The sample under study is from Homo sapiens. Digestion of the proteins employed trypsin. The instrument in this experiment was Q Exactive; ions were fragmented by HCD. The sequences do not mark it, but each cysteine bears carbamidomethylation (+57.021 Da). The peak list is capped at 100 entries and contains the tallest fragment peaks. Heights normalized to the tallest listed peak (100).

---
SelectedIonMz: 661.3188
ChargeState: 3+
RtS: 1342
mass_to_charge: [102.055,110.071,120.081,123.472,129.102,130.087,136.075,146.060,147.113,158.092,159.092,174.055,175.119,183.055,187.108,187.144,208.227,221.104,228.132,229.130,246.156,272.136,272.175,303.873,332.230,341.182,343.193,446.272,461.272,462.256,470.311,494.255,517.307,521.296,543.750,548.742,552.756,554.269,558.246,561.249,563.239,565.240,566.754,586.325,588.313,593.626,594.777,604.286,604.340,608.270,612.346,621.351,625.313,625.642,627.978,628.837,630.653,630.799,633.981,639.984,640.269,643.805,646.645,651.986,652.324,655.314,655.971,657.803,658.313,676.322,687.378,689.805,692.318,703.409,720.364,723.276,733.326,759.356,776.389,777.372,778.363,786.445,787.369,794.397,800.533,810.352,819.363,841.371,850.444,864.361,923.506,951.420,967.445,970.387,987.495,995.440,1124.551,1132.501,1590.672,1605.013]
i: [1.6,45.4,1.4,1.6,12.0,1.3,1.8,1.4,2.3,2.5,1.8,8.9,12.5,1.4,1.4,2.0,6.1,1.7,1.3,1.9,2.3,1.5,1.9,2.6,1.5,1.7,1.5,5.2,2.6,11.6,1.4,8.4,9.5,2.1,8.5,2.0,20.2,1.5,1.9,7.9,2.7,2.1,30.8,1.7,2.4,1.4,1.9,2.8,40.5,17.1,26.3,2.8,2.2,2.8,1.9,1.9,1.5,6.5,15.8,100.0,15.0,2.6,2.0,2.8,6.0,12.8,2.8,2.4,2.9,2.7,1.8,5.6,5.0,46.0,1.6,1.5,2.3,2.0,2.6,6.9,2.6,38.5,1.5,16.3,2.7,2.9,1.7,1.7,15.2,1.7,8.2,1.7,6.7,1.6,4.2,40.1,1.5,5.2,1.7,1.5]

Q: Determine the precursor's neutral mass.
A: 1980.935 Da, from (m/z − 1.00728) × 3.

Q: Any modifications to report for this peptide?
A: Yes. To be listed: dioxidation on W8 and oxidation on M10.

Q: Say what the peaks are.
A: 639.984 p-CH4SO^3 | 703.409 y7 | 110.071 H immonium | 604.340 y6 | 995.440 b8 | 786.445 y8-CH4SO | 566.754 b9^2 | 850.444 y8 | 640.269 b10^2 | 655.314 p-H2O^3 | 175.119 y1 | 462.256 y9-CH4SO^2 | 517.307 y5 | 494.255 y9^2 | 923.506 y9-CH4SO | 777.372 b7 | 967.445 a8 | 689.805 b11^2 | 446.272 y4 | 1132.501 b9 | 987.495 y9 | 810.352 b14-H2O^2 | 658.313 b6-H2O | 676.322 b6 | 158.092 y1-NH3 | 733.326 b12^2 | 246.156 y2 | 759.356 b7-H2O | 594.777 y10-NH3^2 | 558.246 b5-NH3 | 229.130 y2-NH3 | 159.092 W immonium | 586.325 y6-H2O | 819.363 b14^2 | 272.136 b2 | 187.108 int VS

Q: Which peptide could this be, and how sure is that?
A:
- RDTTTTTW[+31.9898]HM[+15.9949]VSATVAR (90%)

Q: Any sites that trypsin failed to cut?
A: 1 in total, after R1.

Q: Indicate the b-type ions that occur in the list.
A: b2, b6, b7, b8, b9, b10, b11, b12 and b14.

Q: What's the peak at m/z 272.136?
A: The annotation at m/z 272.136 is b2, which stands for the first 2 residues (RD), charge 1+.

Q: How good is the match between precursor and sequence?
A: The calculated m/z is 661.3181, so the error is +1.1 ppm.